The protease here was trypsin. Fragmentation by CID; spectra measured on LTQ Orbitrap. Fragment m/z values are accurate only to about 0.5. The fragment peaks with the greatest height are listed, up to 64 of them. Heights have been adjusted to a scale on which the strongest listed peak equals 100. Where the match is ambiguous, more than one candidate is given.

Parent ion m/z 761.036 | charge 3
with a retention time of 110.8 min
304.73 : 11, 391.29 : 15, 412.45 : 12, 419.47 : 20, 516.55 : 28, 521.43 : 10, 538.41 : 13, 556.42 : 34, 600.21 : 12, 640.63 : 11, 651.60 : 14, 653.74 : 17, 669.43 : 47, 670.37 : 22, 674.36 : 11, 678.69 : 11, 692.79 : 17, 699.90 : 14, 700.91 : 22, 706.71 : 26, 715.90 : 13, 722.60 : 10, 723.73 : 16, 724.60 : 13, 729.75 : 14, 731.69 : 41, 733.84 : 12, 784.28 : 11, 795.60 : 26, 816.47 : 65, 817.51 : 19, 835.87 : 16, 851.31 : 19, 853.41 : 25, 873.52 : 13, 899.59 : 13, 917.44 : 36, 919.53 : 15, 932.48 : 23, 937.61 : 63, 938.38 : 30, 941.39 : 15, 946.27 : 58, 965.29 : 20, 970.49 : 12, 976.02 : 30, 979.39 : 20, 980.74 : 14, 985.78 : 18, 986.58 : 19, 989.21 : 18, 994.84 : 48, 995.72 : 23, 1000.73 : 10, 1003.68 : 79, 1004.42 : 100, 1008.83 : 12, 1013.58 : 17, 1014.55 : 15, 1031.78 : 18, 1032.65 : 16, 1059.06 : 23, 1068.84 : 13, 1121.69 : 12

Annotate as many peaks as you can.
391.29 b_3
419.47 y_4 or y_11-H2O+++
516.55 y_9++
556.42 y_5
669.43 y_6
670.37 y_6 isotope
731.69 y_13++
795.60 y_14++
816.47 y_7
817.51 y_7 isotope
917.44 y_8
946.27 y_16++
989.21 b_16++
1003.68 y_17++
1121.69 b_9

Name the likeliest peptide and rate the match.
FQDWDKTSLENTFIHNTGK (99%)

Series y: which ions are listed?
y5, y6, y7, y8, y9, y13, y14, y16 and y17.

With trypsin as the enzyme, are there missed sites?
The peptide has 1, after K6.

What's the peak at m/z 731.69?
The peak at m/z 731.69 comes from y_13++, that is, the last 13 residues (TSLENTFIHNTGK), charge 2+.

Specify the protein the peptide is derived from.
Receptor-type tyrosine-protein phosphatase zeta (PTPRZ1, F1MGK5), residues 82 to 100.